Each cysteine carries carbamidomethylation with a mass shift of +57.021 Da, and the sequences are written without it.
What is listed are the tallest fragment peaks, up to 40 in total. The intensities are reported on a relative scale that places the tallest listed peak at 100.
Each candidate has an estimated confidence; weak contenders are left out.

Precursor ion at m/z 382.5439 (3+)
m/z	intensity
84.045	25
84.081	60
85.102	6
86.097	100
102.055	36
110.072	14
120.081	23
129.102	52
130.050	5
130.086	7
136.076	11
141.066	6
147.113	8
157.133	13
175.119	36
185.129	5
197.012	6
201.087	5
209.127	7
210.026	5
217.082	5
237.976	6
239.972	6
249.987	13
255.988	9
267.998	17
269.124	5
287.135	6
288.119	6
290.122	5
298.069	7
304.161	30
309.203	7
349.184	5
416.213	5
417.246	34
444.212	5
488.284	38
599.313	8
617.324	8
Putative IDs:
* IKSEAEALER (98%)
Monoisotopic mass: 1144.6088 Da
Precursor error: +0.9 ppm
From protein: Centriole and centriolar satellite protein OFD1 (Ofd1, Q80Z25)
Peak labels:
Imm-L/I 86.097
Imm-K-NH3 84.081
y4 488.284
y1 175.119
Imm-E 102.055
y3 417.246
y2 304.161
Imm-E-H2O 84.045
internal AL-CO 157.133
y5 617.324
y5-H2O 599.313
y3 2+ 209.127
y2-NH3 287.135
internal SEA 288.119
internal SE 217.082
internal EA 201.087
internal AL 185.129
y8-NH3 2+ 444.212
internal KSEA 416.213

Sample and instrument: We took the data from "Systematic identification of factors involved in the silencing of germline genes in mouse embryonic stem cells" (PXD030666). Species of origin: Mus musculus. Sample details: material: embryonic stem cells; genotype: Usp7 knockout; treatment: anti-USP7 immunoprecipitation; extract: USP7 immunoprecipitate. Protein cleavage by trypsin. Recorded on Q Exactive Plus.